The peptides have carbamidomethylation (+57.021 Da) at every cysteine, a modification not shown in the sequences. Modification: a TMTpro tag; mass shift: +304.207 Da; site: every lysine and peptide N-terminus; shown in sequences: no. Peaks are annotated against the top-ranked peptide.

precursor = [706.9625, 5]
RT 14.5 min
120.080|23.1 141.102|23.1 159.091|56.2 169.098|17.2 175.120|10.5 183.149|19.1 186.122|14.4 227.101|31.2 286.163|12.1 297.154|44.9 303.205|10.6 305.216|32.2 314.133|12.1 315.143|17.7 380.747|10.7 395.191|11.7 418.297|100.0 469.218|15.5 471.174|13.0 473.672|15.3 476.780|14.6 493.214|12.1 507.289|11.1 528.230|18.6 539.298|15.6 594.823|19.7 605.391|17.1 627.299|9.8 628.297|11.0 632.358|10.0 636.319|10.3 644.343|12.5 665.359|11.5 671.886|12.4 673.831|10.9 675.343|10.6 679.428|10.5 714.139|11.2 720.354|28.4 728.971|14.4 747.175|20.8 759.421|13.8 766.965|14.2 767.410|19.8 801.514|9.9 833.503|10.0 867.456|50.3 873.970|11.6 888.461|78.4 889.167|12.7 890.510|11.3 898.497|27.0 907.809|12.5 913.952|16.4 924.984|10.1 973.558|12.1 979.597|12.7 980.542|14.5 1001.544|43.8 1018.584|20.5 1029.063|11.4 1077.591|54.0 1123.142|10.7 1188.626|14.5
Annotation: imm. F = 120.080; imm. W = 159.091; y1 = 175.120; int. PAQ = 297.154; whole tag = 305.216; int. SEP = 314.133; b1 = 418.297; int. PEDE = 471.174; int. PAQPI = 507.289; int. PESVD = 528.230; y9++ = 539.298; int. PESVDV = 627.299; y5 = 665.359; b4 = 759.421; y7 = 867.456; b5 = 888.461; y8 = 980.542; b6 = 1001.544; y9 = 1077.591; y10-NH3 = 1188.626
Peptide matches:
1) IPEDEIWQSEPESVDVPAQPITTTFLER, probability 90%
Mods: only the fixed ones
Monoisotopic mass: 3529.7789 Da
Bonds covered: 9 of 27
Order not fixed by the main ion series: P2-D4, W7-Q19, T24-E27

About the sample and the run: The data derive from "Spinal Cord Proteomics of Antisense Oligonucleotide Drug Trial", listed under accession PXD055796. The sample under study is from Homo sapiens. Experimental condition: run type: fraction series; material: spinal cord tissue; extract: high-pH reversed-phase peptide fraction; fraction: 57. The peptides result from digestion with trypsin. The peptide ions were fragmented by HCD; the mass spectrometer was Orbitrap Astral.